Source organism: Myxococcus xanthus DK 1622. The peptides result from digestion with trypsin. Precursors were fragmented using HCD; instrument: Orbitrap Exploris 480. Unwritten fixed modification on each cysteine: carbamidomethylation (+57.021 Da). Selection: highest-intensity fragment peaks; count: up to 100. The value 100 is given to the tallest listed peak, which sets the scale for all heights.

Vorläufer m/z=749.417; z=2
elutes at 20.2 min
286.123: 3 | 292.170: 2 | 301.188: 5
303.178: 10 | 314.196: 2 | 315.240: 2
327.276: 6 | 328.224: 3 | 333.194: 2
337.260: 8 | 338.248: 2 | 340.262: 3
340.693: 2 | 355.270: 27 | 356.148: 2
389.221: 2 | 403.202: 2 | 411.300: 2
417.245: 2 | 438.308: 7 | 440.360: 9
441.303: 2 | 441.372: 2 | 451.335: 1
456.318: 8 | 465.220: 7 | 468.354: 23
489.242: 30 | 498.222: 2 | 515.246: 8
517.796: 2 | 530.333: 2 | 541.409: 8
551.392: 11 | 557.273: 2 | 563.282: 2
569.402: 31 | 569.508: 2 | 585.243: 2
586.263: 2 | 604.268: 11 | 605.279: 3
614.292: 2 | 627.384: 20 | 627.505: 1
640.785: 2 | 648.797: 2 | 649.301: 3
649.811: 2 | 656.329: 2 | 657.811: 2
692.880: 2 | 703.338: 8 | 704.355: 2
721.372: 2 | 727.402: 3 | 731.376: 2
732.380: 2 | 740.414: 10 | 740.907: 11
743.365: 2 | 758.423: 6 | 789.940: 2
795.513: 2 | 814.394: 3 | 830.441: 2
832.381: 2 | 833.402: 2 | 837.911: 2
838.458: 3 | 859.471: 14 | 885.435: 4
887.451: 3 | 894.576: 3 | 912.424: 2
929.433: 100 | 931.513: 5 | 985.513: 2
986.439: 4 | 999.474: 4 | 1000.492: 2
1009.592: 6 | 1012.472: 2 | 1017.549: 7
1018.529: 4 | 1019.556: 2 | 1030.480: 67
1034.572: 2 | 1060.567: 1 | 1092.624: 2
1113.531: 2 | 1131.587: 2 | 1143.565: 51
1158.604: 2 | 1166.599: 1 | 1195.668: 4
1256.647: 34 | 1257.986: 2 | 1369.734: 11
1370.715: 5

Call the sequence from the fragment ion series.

From precursor m/z 749.417 and charge 2+, the neutral mass comes to 1496.819 Da.

y ladder from the C-terminus, baseline water + proton = 19.018:
y2 303.178: +284.160 = perhaps Q + R (order unknown)
y 489.242: +186.064 = perhaps W, or A + D, or E + G (order unknown)
y 604.268: +115.026 = a mass that would fit D
y 703.338: +99.070 = V
y 832.381: +129.043 = E
y 929.433: +97.052 = P
y 1030.480: +101.047 = T
y 1143.565: +113.085 = L/I
y 1256.647: +113.082 = L/I
y 1369.734: +113.087 = L/I
The whole peptide (MH+) lies 128.09 above the last y ion, matching K

b ions in order from the N-terminus, measured from a proton (1.007):
b 355.270: +354.263 = an unassigned stretch
b 468.354: +113.084 = L/I
b 569.402: +101.048 = T
b 1009.592: +440.190 = an unassigned stretch
b 1195.668: +186.076 = perhaps W, or A + D, or E + G (order unknown)
MH+ less water exceeds the last b ion by 284.15, corresponding to perhaps Q + R (order unknown)

From these steps alone: KLLLTPEV[gap 115.026][gap 186.076][gap 284.160]. Leu and Ile weigh the same, so both are written L.

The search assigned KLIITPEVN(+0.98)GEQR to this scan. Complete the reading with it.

- N(+0.98): calculated 115.027, observed 115.026
- GE: calculated 186.064, observed 186.076
- QR: calculated 284.160, observed 284.160
Peptide mass: 1496.820 Da (calculated).

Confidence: 99%
Peak labels:
303.178 y2
327.276 a3
328.224 IIT internal
337.260 b3-18
338.248 b3-17
340.262 LII internal
355.270 b3
440.360 a4
465.220 y8^2+
468.354 b4
489.242 y4
498.222 PEVN(+0.98)G internal
541.409 a5
551.392 b5-18
563.282 y10-18^2+
569.402 b5
586.263 y5-18
604.268 y5
703.338 y6
740.414 precursor-18^2+
740.907 precursor-17^2+
832.381 y7
929.433 y8
1009.592 b9
1012.472 y9-18
1030.480 y9
1143.565 y10
1195.668 b11
1256.647 y11
1369.734 y12